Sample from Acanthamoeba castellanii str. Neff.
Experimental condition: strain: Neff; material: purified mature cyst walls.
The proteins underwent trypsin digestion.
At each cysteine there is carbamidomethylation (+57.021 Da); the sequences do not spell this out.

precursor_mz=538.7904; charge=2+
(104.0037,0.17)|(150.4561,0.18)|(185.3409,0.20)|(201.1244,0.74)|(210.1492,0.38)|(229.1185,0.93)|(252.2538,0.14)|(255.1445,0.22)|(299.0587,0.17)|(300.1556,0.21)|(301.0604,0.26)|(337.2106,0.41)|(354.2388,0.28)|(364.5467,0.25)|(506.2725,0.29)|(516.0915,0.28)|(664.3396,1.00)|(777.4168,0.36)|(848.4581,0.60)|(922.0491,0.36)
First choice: DLALSPTGRF - 0.80
Assignments: {"201.1244": "a2", "229.1185": "b2", "300.1556": "b3", "664.3396": "y6", "777.4168": "y7", "848.4581": "y8"}